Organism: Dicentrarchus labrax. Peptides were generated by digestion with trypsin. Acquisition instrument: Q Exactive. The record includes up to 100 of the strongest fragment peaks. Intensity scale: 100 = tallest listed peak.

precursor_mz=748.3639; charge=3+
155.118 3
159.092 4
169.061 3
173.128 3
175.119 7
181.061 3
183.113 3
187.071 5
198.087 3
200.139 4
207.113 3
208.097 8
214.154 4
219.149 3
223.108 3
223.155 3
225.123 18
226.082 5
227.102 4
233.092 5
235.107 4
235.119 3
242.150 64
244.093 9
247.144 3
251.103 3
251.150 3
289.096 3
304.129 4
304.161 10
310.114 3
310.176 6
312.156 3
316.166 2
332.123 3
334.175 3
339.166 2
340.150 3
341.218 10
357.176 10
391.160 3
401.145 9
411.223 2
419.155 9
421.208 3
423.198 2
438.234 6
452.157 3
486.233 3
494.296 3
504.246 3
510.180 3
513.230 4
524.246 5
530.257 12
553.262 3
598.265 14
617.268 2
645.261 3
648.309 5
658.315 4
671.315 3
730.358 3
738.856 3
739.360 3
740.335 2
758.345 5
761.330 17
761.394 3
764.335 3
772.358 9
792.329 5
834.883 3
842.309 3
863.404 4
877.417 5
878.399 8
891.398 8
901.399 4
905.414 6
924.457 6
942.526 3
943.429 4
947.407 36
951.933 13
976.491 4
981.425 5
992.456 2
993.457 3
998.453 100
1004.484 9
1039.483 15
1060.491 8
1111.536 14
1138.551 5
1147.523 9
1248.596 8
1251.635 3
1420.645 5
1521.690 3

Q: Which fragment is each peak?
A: 175.119 y1 +R; 304.161 y2 +E; 530.257 y4 +PE; 658.315 y5 +Q; 772.358 y6 +N; 901.399 y7 +E; 998.453 y8 +P; 1111.536 y9 +L; 1248.596 y10 +H; 1420.645 y12 +GD; 1521.690 y13 +T; 834.883 y14++ +F; 878.399 y15++ +S; 951.933 y16++ +F; 242.150 b2 +LQ; 341.218 b3 +V; 513.230 y4-NH3; 981.425 y8-NH3; 943.429 y16-NH3++; 992.456 y17-H2O++; 225.123 b2-NH3; 214.154 a2; 207.113 int FS-CO; 219.149 int VF-CO; 223.155 int HL-CO; 226.082 int EN-H2O; 227.102 int PE; 235.107 int FS; 244.093 int EN; 247.144 int VF; 251.150 int HL; 310.114 int GDH; 316.166 int VFS-H2O; 334.175 int VFS; 423.198 int GDHL

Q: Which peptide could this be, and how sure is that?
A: LQVFSFTGDHLPENQPEER - 99%